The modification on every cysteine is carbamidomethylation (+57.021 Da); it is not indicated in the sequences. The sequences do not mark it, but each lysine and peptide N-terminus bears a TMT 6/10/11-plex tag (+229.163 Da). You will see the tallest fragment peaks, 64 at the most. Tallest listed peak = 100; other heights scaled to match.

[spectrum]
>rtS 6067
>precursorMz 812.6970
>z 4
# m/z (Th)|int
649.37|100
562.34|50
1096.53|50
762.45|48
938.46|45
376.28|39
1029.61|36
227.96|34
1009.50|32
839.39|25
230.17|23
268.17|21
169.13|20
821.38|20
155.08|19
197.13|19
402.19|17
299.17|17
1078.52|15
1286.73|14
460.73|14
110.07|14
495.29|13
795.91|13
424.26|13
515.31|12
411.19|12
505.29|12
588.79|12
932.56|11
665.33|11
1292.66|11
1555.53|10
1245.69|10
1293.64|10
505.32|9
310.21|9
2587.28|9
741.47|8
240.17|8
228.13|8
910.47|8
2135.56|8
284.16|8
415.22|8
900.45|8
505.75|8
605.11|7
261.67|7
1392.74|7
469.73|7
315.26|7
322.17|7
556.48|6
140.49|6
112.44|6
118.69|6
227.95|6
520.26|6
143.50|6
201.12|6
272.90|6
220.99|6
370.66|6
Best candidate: FQCSSVASPVLNAISIVDTPGILSGEK - 99%
Modified residues: only the fixed ones | Chemical formula: C138[13C]8H241N33[15N]2O45S | Precursor mass error: +0.4 ppm | Matched intensity: 70% | Bonds covered: 15 of 26 | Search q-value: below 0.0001 | Organism: Drosophila melanogaster | Measured neutral mass: 3246.759 Da
Annotated peaks:
- 649.37: y4
- 562.34: y3
- 1096.53: b8
- 762.45: y5
- 938.46: b6
- 376.28: y1
- 1029.61: y8
- 1009.50: b7
- 839.39: b5
- 230.17: whole tag
- 268.17: internal PGI
- 169.13: internal PV-CO
- 821.38: b5-H2O
- 155.08: internal PG
- 197.13: internal PV
- 299.17: internal LNA
- 1078.52: b8-H2O
- 495.29: internal PVLNA
- 424.26: internal PVLN
- 515.31: y8²⁺
- 505.29: b2
- 932.56: y7
- 665.33: b3
- 1292.66: b10
- 1245.69: y10
- 505.32: y2
- 310.21: internal PVL
- 228.13: internal LN
- 910.47: a6
- 284.16: internal SPV
- 201.12: internal IS

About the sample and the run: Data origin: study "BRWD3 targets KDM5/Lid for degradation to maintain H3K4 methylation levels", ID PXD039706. The sample was obtained from Drosophila melanogaster. The sample: material: embryos; time: 18-24 h after egg laying; extract: anti-HA immunoprecipitation; mixed conditions: BRWD3-HA IP and Oregon-R control IP, 3 replicates each. Cleavage enzyme: trypsin. The peptide ions were fragmented by HCD; the mass spectrometer was Orbitrap Fusion.